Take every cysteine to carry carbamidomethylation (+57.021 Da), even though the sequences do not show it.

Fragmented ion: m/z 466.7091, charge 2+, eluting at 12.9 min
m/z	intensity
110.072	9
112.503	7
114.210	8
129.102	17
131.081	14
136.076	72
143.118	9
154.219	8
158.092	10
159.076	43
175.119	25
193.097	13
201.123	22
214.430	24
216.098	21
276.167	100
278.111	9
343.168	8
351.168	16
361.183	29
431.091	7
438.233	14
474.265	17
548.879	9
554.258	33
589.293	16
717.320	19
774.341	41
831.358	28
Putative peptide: TGGYYDTR (confidence 99%)
Molecular formula: C40H57N11O15 | Monoisotopic mass: 931.4036 Da | Bonds covered: 6 of 7 | Observed mass: 931.404 Da
Marked peaks: 276.17 [y2], 136.08 [immonium Y], 159.08 [b2], 774.34 [y6], 554.26 [y4], 831.36 [y7], 175.12 [y1], 216.10 [b3], 717.32 [y5], 131.08 [a2], 158.09 [y1-NH3], 278.11 [internal GGY]

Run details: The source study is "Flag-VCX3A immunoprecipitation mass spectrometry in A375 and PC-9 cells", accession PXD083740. The sample analysed here came from Homo sapiens. The study identifies proteins associated with VCX3A in the nuclei of A375 melanoma and PC-9 lung adenocarcinoma cells. Cells carrying a doxycycline-inducible 3xFlag-VCX3A construct were grown with or without doxycycline, and the uninduced samples served as matched anti-Flag immunoprecipitation controls. Sample details: material: nuclear extract; genotype: doxycycline-inducible 3xFlag-VCX3A; extract: anti-Flag immunoprecipitate. Proteolysis: trypsin. Fragment spectra were generated by HCD and measured on Q Exactive HF.